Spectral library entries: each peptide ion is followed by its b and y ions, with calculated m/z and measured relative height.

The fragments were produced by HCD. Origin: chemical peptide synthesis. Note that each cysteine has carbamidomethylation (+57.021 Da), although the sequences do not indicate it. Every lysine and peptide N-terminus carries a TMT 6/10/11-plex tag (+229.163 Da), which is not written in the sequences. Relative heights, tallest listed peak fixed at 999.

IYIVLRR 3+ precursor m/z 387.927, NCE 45
175.119	946	y1
272.190	11	y4²⁺
328.732	21	y5²⁺
331.220	21	y2
343.254	999	b1
444.304	32	y3
506.318	494	b2
543.373	42	y4
619.402	74	b3
656.457	21	y5
819.520	11	y6

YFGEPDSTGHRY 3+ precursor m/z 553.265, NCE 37
182.081	20	y1
238.124	40	y3²⁺
266.635	40	y4²⁺
317.159	30	y5²⁺
338.182	70	y2
360.675	40	y6²⁺
393.234	370	b1
418.188	10	y7²⁺
466.715	80	y8²⁺
475.241	100	y3
532.263	410	y4
540.302	390	b2
597.323	839	b3
633.310	270	y5
720.342	629	y6
726.366	999	b4
835.369	450	y7
932.422	230	y8
938.446	120	b6
1025.478	20	b7

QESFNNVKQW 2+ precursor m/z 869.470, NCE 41
205.097	20	y1
333.156	30	y2
358.229	759	b1
487.271	779	b2
574.303	599	b3
690.414	559	y3
703.396	280	b8²⁺
721.372	300	b4
767.425	50	b9²⁺
789.482	160	y4
835.415	589	b5
903.525	110	y5
949.458	999	b6
1017.568	100	y6
1048.526	450	b7
1164.636	40	y7
1251.668	110	y8
1380.711	70	y9

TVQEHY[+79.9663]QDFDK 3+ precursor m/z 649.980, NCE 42
319.689	10	y3²⁺
331.218	220	b1
376.276	759	y1
412.727	500	b5²⁺
430.286	360	b2
491.303	240	y2
534.242	150	b6²⁺
558.345	559	b3
598.271	50	b7²⁺
631.276	40	y7²⁺
638.371	310	y3
655.784	100	b8²⁺
687.387	999	b4
753.398	220	y4
824.446	110	b5
881.457	120	y5
1124.486	60	y6

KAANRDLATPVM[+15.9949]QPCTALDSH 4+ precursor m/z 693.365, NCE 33
156.077	609	y1
243.109	470	y2
294.218	20	b1²⁺
329.736	20	b2²⁺
358.136	240	y3
372.229	90	b6³⁺
402.171	30	y7²⁺
433.603	20	b8³⁺
450.698	480	y8²⁺
467.286	270	b9³⁺
471.220	190	y4
499.637	250	b10³⁺
532.659	899	b11³⁺
542.257	180	y5
557.840	160	b6²⁺
581.671	999	b12³⁺
588.245	30	y10²⁺
614.382	40	b7²⁺
624.357	500	b13³⁺
643.305	230	y6
649.901	180	b8²⁺
656.708	10	b14³⁺
686.305	10	y12²⁺
700.425	739	b9²⁺
710.052	20	b15³⁺
748.951	80	b10²⁺
798.485	789	b11²⁺
803.335	150	y7
843.450	20	b19³⁺
872.003	380	b12²⁺
900.388	679	y8
936.032	230	b13²⁺
1028.447	10	y9
1175.482	40	y10
1399.842	20	b9

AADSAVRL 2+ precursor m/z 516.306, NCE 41
132.102	30	y1
288.203	50	y2
301.207	120	b1
372.244	80	b2
387.271	20	y3
450.759	130	b7²⁺
458.309	30	y4
487.271	679	b3
545.341	689	y5
574.303	470	b4
645.341	999	b5
660.367	60	y6
731.405	120	y7
744.409	260	b6

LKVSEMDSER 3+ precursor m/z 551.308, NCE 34
175.119	240	y1
343.254	30	b1
350.760	110	b2²⁺
391.194	370	y3
400.294	80	b3²⁺
443.810	60	b4²⁺
506.221	10	y4
508.331	180	b5²⁺
573.852	70	b6²⁺
631.365	999	b7²⁺
637.261	70	y5
655.335	110	y9²⁺
674.881	180	b8²⁺
739.402	330	b9²⁺
766.304	30	y6
853.336	60	y7
952.404	40	y8

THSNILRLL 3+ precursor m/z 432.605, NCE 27
132.102	60	y1
234.642	549	b2²⁺
245.186	40	y2
278.158	450	b3²⁺
314.231	30	y5²⁺
331.218	130	b1
335.180	829	b4²⁺
391.722	210	b5²⁺
401.287	290	y3
414.769	40	y7²⁺
448.264	20	b6²⁺
468.277	629	b2
483.298	30	y8²⁺
514.371	999	y4
526.314	50	b7²⁺
555.309	60	b3
582.856	40	b8²⁺
627.455	480	y5
669.352	90	b4
741.498	370	y6
828.530	190	y7

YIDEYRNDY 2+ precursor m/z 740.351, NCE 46
182.081	50	y1
297.108	30	y2
393.234	460	b1
411.151	10	y3
506.318	170	b2
567.252	190	y4
621.345	999	b3
730.315	90	y5
750.387	330	b4
859.358	80	y6
913.450	40	b5
974.385	20	y7
1087.469	20	y8

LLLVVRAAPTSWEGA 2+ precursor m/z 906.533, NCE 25
276.119	20	y3
343.254	180	b1
456.338	140	b2
462.198	30	y4
533.371	20	b8²⁺
569.422	110	b3
581.897	20	b9²⁺
632.421	20	b10²⁺
668.491	80	b4
675.937	80	b11²⁺
747.331	310	y7
767.559	60	b5
768.977	180	b12²⁺
818.368	40	y8
833.498	999	b13²⁺
862.009	250	b14²⁺
889.405	20	y9
923.660	40	b6
994.697	40	b7
1045.506	50	y10
1065.735	270	b8
1144.575	50	y11
1243.643	60	y12
1263.835	30	b10
1350.867	30	b11
1356.727	70	y13
1469.811	100	y14

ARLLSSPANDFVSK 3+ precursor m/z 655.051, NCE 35
229.158	30	b2²⁺
301.207	20	b1
376.276	190	y1
385.758	20	b5²⁺
429.274	70	b6²⁺
463.308	729	y2
477.800	30	b7²⁺
513.319	200	b8²⁺
553.806	50	y8²⁺
562.376	390	y3
570.340	130	b9²⁺
627.854	999	b10²⁺
701.388	160	b11²⁺
709.445	250	y4
750.922	40	b12²⁺
794.438	60	b13²⁺
824.472	110	y5
857.541	60	b6
938.514	80	y6
1009.552	40	y7
1254.700	90	b10